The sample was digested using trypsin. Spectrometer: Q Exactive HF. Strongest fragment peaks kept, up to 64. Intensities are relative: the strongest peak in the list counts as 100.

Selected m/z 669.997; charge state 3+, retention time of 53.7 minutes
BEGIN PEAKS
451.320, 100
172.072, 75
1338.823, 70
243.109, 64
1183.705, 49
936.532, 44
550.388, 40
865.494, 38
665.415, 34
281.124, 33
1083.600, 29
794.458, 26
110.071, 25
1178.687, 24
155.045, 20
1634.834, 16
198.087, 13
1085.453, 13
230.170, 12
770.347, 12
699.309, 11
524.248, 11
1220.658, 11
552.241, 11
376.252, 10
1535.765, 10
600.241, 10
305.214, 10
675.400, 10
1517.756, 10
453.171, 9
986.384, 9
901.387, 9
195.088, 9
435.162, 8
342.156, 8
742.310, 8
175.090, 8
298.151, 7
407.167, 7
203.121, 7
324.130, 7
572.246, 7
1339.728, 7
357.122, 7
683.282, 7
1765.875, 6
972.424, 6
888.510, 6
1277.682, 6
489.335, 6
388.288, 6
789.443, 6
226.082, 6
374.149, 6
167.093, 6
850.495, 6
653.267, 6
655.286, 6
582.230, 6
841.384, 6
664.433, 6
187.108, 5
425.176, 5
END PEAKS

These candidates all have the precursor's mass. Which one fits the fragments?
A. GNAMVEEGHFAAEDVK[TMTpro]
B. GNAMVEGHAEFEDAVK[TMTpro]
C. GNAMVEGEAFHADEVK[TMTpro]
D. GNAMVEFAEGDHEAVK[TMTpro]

Chosen: A (GNAMVEEGHFAAEDVK[TMTpro]).

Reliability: 99%
Annotation: 451.320 [y1+]; 172.072 [b2+]; 243.109 [b3+]; 936.532 [y6+]; 550.388 [y2+]; 865.494 [y5+]; 665.415 [y3+]; 1083.600 [y7+]; 794.458 [y4+]; 110.071 [immonium H]; 155.045 [b2-NH3+]; 1634.834 [y12+]; 1220.658 [y8+]; 1535.765 [y11+]; 305.214 [whole tag]; 1517.756 [y11-H2O+]; 453.171 [int(EEGH)]; 195.088 [int(GH)]; 342.156 [int(GHF)]; 324.130 [int(EGH)]; 572.246 [b11++]; 357.122 [b4-NH3+]; 1765.875 [y13+]; 1277.682 [y9+]; 226.082 [b3-NH3+]; 374.149 [b4+]; 167.093 [int(GH-CO)]